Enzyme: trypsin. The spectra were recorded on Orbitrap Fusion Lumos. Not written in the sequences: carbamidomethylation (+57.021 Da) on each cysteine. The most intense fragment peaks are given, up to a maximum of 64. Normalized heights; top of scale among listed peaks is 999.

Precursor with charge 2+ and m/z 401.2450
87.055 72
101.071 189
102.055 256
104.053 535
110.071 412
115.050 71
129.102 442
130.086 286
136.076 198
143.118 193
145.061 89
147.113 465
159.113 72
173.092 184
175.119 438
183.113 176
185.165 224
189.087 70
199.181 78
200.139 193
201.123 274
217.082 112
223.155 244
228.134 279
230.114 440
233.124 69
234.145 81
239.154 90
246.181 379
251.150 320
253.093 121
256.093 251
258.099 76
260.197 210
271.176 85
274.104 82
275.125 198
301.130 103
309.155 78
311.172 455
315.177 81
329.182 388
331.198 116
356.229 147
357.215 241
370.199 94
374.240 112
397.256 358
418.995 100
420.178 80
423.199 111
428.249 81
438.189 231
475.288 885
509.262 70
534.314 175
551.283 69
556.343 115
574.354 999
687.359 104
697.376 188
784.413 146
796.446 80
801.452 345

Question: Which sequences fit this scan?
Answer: GGIVTQVK
Conf.: 0.99
Close rivals: nothing close

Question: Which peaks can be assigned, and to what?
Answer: 574.354 y5, 475.288 y4, 147.113 y1, 311.172 int(VTQ-H2O), 129.102 y1-H2O, 329.182 int(VTQ), 246.181 y2, 130.086 y1-NH3, 228.134 b3, 357.215 y3-NH3, 200.139 a3, 101.071 immonium Q, 356.229 y3-H2O, 556.343 y5-H2O, 374.240 y3, 428.249 b5, 87.055 a2, 115.050 b2